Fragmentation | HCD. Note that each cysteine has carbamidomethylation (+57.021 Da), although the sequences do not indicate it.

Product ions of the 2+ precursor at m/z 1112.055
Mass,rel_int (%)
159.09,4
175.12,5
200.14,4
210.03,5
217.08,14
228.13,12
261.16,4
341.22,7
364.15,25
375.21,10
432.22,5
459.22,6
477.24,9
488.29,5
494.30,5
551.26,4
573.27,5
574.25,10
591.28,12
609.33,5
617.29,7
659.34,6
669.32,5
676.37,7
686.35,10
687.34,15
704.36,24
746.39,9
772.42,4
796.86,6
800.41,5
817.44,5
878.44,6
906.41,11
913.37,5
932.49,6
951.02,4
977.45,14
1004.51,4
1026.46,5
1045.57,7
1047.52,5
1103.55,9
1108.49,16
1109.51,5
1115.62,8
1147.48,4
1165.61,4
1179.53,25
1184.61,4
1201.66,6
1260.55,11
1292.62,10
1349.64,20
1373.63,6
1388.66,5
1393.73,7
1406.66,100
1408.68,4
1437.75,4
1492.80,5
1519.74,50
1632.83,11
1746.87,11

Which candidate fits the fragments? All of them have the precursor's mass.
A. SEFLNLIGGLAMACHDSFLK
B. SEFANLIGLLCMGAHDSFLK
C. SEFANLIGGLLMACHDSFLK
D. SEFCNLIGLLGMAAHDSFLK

Choice A, SEFLNLIGGLAMACHDSFLK.

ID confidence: 0.99
Fragment annotation: y4 = 494.30, y5 = 609.33, y6 = 746.39, y7 = 906.41, y8 = 977.45, y9 = 1108.49, y10 = 1179.53, y11 = 1292.62, y12 = 1349.64, y13 = 1406.66, y14 = 1519.74, y15 = 1632.83, y16 = 1746.87, b2 = 217.08, b3 = 364.15, b4 = 477.24, b5 = 591.28, b6 = 704.36, b7 = 817.44, b11 = 1115.62, y13-H2O = 1388.66, b4-H2O = 459.22, b5-H2O = 573.27, b5-NH3 = 574.25, b6-H2O = 686.35, b6-NH3 = 687.34, b7-NH3 = 800.41, a6 = 676.37, precursor-NH3 2+ = 1103.55, LN-CO internal = 200.14, LN internal = 228.13, FL internal = 261.16, LNL internal = 341.22, FLN internal = 375.21, FLNL internal = 488.29